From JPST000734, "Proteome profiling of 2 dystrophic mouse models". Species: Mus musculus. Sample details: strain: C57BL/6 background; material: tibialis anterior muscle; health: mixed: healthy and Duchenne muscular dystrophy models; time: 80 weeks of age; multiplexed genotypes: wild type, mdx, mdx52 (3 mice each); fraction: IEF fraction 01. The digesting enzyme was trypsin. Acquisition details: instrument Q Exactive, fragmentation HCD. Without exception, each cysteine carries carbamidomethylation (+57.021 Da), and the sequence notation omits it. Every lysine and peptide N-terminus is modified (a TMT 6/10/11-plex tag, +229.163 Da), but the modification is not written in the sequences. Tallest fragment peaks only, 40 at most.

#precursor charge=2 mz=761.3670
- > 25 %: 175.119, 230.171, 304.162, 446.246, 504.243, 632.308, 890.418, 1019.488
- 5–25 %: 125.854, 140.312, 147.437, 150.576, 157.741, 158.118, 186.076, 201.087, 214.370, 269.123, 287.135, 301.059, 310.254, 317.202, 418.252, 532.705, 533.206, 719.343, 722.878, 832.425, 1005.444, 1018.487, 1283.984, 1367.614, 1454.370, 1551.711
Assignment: SEADSLADAEER
ID confidence: 99%
PTMs: only the fixed ones; Calculated monoisotopic mass: 1520.7157 Da; Error: +2.4 ppm; Bonds covered: 9 of 11; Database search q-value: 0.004; Peptide ends: one end was not made by the enzyme
Marked peaks:
- 175.119: y(1)
- 201.087: internal EA
- 230.171: intact tag
- 287.135: y(2)-NH3
- 304.162: y(2)
- 317.202: b(1)
- 418.252: a(2)
- 446.246: b(2)
- 504.243: y(4)
- 632.308: b(4)
- 719.343: b(5)
- 832.425: b(6)
- 890.418: y(8)
- 1005.444: y(9)
- 1018.487: b(8)